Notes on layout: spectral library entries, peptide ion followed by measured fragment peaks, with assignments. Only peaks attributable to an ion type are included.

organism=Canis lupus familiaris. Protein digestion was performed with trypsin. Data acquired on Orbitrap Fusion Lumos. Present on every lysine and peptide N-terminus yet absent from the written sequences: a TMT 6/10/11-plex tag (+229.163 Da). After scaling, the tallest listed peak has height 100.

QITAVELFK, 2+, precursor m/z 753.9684
230.1702	100	intact tag
330.2342	29	a1
358.2289	75	b1
376.2759	45	y1
443.3192	14	a2
471.3139	28	b2
523.3442	29	y2
572.3618	31	b3
615.4031	11	a4
636.4289	20	y3
643.3993	30	b4
742.4680	24	b5
765.4725	21	y4
864.5424	7	y5
871.5135	25	b6
984.5865	7	b7
1036.6230	11	y7
1149.7130	9	y8
Confidence: 0.99

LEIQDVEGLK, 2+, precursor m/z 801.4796
230.1703	100	intact tag
244.0933	4	internal QD
315.2595	24	a1
343.2544	41	b1
357.1771	2	internal IQD
376.2759	52	y1
444.3022	20	a2
472.2974	91	b2
489.3600	10	y2
546.3818	56	y3
557.3863	15	a3
585.3808	33	b3
657.4152	5	y4-H2O
675.4242	30	y4
685.4470	7	a4
713.4392	20	b4
756.4825	5	y5-H2O
774.4932	51	y5
810.4567	2	b5-H2O
828.4669	92	b5
889.5201	24	y6
899.5400	5	a6
927.5367	23	b6
999.5654	6	y7-H2O
1017.5784	22	y7
1056.5779	33	b7
1113.5986	25	b8
1130.6632	19	y8
1198.6880	7	a9
1226.6825	14	b9
1241.6993	4	y9-H2O
1259.7020	22	y9
Confidence: 0.99

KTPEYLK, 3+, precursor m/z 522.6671
230.1698	100	intact tag
294.2179	18	b1 2+
376.2756	55	y1
489.3596	24	y2
516.6636	17	p-H2O 3+
539.3204	28	b5 2+
587.4287	11	b1
595.8635	13	b6 2+
652.4227	20	y3
781.4677	13	y4
878.5189	51	y5
914.5715	30	b4
979.5664	13	y6
1049.6378	21	a5
1077.6328	7	b5
Confidence: 0.99